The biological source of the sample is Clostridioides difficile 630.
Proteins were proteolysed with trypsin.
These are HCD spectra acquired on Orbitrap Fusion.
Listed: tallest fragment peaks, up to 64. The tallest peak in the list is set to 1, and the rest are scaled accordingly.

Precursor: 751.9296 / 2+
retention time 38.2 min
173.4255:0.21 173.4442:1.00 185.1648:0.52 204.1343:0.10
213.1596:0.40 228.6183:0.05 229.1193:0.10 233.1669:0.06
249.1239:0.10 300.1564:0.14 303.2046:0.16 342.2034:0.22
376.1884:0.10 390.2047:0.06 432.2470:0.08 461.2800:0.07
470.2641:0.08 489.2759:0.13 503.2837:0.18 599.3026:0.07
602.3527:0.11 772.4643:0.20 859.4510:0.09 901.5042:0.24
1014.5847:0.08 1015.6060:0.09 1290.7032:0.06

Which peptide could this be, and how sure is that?
- IVEFIEGIVAEVGK (prob. 0.99)

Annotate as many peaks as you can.
185.16 = a2 | 204.13 = y2 | 213.16 = b2 | 229.12 = int. VE | 300.16 = int. IEG | 303.20 = y3 | 342.20 = b3 | 376.19 = int. VEF | 390.20 = int. EFI | 432.25 = y4 | 461.28 = a4 | 489.28 = b4 | 503.28 = y5 | 602.35 = b5 | 772.46 = y8 | 901.50 = b8 | 1014.58 = y10 | 1290.70 = y12

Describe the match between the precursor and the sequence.
The calculated m/z is 751.9269, so the error is +3.6 ppm.

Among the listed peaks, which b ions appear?
b2, b3, b4, b5 and b8.